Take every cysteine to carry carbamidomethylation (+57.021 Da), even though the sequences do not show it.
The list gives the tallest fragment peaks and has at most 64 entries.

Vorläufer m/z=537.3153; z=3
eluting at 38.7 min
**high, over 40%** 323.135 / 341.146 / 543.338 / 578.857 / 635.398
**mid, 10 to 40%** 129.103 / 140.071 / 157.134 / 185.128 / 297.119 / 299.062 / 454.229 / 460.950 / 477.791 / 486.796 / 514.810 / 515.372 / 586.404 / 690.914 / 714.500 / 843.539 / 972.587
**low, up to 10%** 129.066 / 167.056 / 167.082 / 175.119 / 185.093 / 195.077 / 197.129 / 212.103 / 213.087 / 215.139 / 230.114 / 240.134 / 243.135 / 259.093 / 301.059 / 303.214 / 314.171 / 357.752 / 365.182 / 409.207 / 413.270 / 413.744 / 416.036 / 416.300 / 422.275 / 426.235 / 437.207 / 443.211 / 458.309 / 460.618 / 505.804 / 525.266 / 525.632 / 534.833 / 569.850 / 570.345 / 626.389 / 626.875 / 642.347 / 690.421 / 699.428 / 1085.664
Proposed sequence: [Gln->pyro-Glu]-QTQLALEEKAVLRK
Estimated confidence: 99%
Not ruled out: -
PTMs: cyclisation to pyroglutamate on the N-terminus; Chemical formula: C71H124N20O22; Calculated mass: 1608.9199 Da; Intensity explained: 82%; Bond coverage: 11 of 13; Species: Homo sapiens
Identified fragments:
y2+ 303.214
y3+ 416.300
y4+ 515.372
y5+ 586.404
y6+ 714.500
y6++ 357.752
y7+ 843.539
y7++ 422.275
y8+ 972.587
y8++ 486.796
y9+ 1085.664
y9++ 543.338
y10++ 578.857
y11++ 635.398
y12++ 699.428
b2+ 213.087
b3+ 341.146
b4+ 454.229
b5+ 525.266
y1-H2O+ 129.103
y7-H2O++ 413.270
y8-H2O++ 477.791
y10-H2O++ 569.850
y10-NH3++ 570.345
y11-H2O++ 626.389
y12-H2O++ 690.421
y12-NH3++ 690.914
b2-H2O+ 195.077
b3-H2O+ 323.135
b4-NH3+ 437.207
a2+ 185.093
a4+ 426.235
internal-LA-CO 157.134
internal-LA 185.128
internal-TQ-H2O 212.103
internal-LE-CO 215.139
internal-TQ 230.114
internal-LE 243.135
internal-EE 259.093
internal-ALE 314.171
internal-ALEE 443.211

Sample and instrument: The specimen is from Homo sapiens. The protease here was trypsin. The fragmentation method was HCD.